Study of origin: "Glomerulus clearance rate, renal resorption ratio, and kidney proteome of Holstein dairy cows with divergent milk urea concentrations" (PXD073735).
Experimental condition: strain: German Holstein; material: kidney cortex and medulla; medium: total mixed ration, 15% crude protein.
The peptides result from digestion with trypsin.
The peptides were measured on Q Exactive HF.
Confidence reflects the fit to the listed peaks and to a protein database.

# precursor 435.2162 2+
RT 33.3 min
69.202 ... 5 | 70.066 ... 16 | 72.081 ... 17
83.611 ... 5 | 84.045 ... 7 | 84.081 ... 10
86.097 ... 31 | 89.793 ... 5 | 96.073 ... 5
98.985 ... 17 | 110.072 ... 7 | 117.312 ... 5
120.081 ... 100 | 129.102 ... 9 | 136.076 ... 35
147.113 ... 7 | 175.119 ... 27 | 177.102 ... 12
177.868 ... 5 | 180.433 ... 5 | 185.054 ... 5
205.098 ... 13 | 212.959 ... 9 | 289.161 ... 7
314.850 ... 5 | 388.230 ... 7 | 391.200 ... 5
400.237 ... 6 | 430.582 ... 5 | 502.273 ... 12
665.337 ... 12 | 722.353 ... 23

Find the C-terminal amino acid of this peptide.
Arginine, R.

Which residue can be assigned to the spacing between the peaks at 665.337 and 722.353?
Between the peaks lies a gap of 57.016, matching glycine (G), for which the residue mass is 57.021.

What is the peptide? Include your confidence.
FGYNVNR
ID confidence: 0.99

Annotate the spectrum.
y1 175.119
y2 289.161
y3 388.230
y4 502.273
y5 665.337
y6 722.353
b2 205.098
a2 177.102
imm. V 72.081
imm. F 120.081
imm. Y 136.076

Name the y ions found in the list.
y1, y2, y3, y4, y5 and y6.

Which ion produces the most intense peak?
That's imm. F at m/z 120.081, in other words the immonium ion of phenylalanine.

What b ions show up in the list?
b2.